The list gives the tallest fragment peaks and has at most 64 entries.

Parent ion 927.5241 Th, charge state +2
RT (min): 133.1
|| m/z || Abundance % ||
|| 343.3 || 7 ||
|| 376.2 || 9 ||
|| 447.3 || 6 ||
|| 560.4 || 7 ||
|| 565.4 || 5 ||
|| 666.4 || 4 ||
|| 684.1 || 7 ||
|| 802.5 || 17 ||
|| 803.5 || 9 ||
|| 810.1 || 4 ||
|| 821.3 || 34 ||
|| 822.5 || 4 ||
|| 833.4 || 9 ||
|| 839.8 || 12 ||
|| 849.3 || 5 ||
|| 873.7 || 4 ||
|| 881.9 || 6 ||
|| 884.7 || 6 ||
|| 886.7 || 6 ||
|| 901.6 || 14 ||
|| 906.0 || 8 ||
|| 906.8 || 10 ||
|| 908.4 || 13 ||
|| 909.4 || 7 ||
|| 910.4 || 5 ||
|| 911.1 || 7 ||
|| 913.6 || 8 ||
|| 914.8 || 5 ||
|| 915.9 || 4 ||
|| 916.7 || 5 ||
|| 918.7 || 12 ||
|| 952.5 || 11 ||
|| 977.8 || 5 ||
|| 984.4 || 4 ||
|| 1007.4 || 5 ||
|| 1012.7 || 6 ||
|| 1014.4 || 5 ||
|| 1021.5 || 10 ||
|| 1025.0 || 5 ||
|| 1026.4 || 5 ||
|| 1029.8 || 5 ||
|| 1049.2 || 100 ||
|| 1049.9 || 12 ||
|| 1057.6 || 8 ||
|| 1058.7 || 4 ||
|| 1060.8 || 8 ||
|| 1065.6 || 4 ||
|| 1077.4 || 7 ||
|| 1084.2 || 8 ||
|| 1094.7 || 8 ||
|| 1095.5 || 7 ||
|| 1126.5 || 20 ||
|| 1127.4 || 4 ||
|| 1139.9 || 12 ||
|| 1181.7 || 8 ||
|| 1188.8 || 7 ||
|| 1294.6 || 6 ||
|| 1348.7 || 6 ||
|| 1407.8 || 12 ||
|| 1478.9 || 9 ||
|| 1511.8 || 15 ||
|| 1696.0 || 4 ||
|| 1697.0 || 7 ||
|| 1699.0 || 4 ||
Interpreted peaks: 376.2 (y1 +K[TMT6plex]), 447.3 (y2 +A), 560.4 (y3 +L), 833.4 (y5 +C[Carbamidomethyl]L), 1060.8 (y7 +NL), 1188.8 (y8 +Q), 1348.7 (y9 +C[Carbamidomethyl]), 1511.8 (y10 +Y), 343.3 (b1 +[TMT6plex]-I), 666.4 (b3 +YC[Carbamidomethyl]), 908.4 (b5 +QN), 1021.5 (b6 +L), 1181.7 (b7 +C[Carbamidomethyl]), 1294.6 (b8 +L), 1407.8 (b9 +L), 1478.9 (b10 +A), 918.7 (precursor-H2O++), 909.4 (b5 M+1)
Ranked matches:
1. [TMT6plex]-IYC[Carbamidomethyl]QNLC[Carbamidomethyl]LLAK[TMT6plex], probability 0.99
Theoretical neutral mass: 1853.0309 Da
Precursor mass error: +1.5 ppm
Matched intensity: 26%
Bonds covered: 10 of 10
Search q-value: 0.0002
Precursor neutral mass: 1853.034 Da

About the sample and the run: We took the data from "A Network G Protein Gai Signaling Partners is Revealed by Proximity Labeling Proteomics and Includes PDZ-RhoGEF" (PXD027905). Species sampled: Homo sapiens. Enzymatic digestion was performed using trypsin. Instrument: Orbitrap Fusion, CID. The fragment scans are low resolution (about ±0.5 m/z).